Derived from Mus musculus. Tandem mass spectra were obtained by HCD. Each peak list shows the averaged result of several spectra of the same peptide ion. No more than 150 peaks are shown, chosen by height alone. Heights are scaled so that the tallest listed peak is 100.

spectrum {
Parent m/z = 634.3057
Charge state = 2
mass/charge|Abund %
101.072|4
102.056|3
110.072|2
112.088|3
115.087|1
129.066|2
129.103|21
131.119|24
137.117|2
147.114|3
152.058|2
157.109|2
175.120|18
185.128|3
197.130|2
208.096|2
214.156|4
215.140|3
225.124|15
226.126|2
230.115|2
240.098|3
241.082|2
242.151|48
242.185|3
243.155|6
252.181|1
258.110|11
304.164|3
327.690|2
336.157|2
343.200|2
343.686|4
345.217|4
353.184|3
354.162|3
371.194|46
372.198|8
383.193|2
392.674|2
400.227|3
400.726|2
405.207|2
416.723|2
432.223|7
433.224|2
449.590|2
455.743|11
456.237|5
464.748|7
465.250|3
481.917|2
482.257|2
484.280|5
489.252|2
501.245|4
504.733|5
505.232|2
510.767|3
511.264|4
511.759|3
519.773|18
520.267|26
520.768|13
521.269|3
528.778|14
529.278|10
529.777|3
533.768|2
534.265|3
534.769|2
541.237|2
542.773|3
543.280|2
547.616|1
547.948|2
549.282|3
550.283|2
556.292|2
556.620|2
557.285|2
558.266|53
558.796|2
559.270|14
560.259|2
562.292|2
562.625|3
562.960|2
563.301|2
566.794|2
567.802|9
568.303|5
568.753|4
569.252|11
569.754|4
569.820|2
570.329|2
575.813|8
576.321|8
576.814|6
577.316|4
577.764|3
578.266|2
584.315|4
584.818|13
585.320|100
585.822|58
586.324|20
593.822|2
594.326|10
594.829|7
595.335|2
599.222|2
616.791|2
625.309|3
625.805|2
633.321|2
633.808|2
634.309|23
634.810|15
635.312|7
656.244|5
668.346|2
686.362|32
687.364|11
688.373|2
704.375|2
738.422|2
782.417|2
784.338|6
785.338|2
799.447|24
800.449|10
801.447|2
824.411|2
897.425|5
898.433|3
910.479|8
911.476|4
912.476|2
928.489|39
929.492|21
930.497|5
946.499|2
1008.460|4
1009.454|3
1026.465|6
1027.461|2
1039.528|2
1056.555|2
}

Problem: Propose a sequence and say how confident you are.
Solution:
  IQELKGS(ph)QER, 99%

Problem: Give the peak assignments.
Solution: p-H3PO4++ 585.320, p-H3PO4++ M+1 585.822, y5-H3PO4+ 558.266, b2+ 242.151, b3+ 371.194, y8-H3PO4+ 928.489, y6-H3PO4+ 686.362, y7-H3PO4+ 799.447, p++ 634.309, y8-H3PO4+ M+1 929.492, p-H3PO4++ M+2 586.324, y1+ 175.120, b2-NH3+ 225.124, p++ M+1 634.810, y5-H3PO4+ M+1 559.270, y9-H3PO4++ 528.778, y6-H3PO4+ M+1 687.364, int QE 258.110, y9-NH3++ 569.252, y9-H3PO4++ M+1 529.278, y7-H3PO4+ M+1 800.449, b3+ M+1 372.198, p++ M+2 635.312, y8-H3PO4++ 464.748, y3+ 432.223, b2+ M+1 243.155, y8+ 1026.465, y6+ 784.338, y7+ 897.425, y8-H2O++ 504.733, y5+ 656.244, y8-H3PO4+ M+2 930.497, b4+ 484.280, y8-H2O+ 1008.460, y4-H3PO4+ 501.245, immonium Q 101.072, y6-H3PO4++ 343.686, a2+ 214.156, y9-NH3++ M+1 569.754, y9-H3PO4++ M+2 529.777, y9++ 577.764, int QE-H2O 240.098, y2+ 304.164, y8-H3PO4++ M+1 465.250, y7-H3PO4++ 400.227, immonium R-NH3 112.088, y7+ M+1 898.433, int LK 242.185, p-H2O++ 625.309, y8-H2O+ M+1 1009.454, b3-H2O+ 353.184, immonium E 102.056, int QE-CO 230.115, y9++ M+1 578.266, y6++ 392.674, y9-H3PO4+ 1056.555, y8+ M+1 1027.461, y6+ M+1 785.338, y7-H3PO4+ M+2 801.447, y6-H3PO4+ M+2 688.373, y3+ M+1 433.224, b2-NH3+ M+1 226.126, a3+ 343.200, y8-H2O++ M+1 505.232, b7-H3PO4+ 738.422, y7-H3PO4++ M+1 400.726, p-H2O++ M+1 625.805, y1-H2O+ 157.109, y4+ 599.222

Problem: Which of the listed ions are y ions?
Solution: y1, y2, y3, y4, y5, y6, y7, y8 and y9.

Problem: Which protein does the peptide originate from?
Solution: Pyrethroid hydrolase Ces2e (Ces2e, Q8BK48), residues 546 to 555.

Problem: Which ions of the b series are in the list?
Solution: b2, b3 and b4.

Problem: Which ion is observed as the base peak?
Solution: The identity of the m/z 585.320 peak is p-H3PO4++: the whole peptide after loss of phosphoric acid.